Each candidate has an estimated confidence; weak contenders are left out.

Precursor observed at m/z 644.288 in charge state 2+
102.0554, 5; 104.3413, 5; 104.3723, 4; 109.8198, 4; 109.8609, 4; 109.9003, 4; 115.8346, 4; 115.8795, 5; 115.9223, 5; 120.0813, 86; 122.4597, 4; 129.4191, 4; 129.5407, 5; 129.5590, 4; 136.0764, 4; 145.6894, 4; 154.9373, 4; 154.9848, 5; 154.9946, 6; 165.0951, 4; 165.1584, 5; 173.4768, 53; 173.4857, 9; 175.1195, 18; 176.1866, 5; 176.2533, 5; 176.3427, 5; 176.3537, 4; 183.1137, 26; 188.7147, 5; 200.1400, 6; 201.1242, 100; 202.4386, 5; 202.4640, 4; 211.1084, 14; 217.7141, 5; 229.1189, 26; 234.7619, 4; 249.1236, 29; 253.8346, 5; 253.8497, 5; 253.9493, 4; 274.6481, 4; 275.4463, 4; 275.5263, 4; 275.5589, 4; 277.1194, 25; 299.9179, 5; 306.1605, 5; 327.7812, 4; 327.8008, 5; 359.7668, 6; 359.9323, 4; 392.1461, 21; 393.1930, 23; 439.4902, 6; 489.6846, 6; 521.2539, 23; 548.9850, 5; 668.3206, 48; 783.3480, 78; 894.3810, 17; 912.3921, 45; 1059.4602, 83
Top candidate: EVFEDFQSMR 99%
Modifications: none
Formula: C56H82N14O19S
Calculated monoisotopic mass: 1286.5601 Da
Share of listed intensity explained: 69%
Backbone bonds with an ion: 8 of 9
Order not shown by the fragments: E1-V2
Fragment assignments:
ion	m/z
a1	102.0554
immonium F	120.0813
y1	175.1195
a2	201.1242
b2-H2O	211.1084
b2	229.1189
internal FE-CO	249.1236
internal FE	277.1194
y2	306.1605
internal FED	392.1461
y3	393.1930
y4	521.2539
y5	668.3206
y6	783.3480
y7-H2O	894.3810
y7	912.3921
y8	1059.4602

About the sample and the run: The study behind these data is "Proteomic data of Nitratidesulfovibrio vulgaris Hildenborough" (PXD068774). Organism of origin: Nitratidesulfovibrio vulgaris str. Hildenborough. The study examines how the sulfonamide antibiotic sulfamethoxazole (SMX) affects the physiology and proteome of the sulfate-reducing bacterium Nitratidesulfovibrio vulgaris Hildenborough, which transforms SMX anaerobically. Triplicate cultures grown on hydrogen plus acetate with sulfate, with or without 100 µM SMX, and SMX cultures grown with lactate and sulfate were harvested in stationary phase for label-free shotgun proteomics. Experimental condition: strain: Hildenborough DSM 644; material: whole cell pellet; treatment: no sulfamethoxazole; dose: 0 µM; medium: hydrogen, acetate, sulfate; time: day 31, late stationary phase; extract: tryptic digest of crude extract. Digest: trypsin. The mass spectrometer used was Orbitrap Fusion, with HCD as the fragmentation method.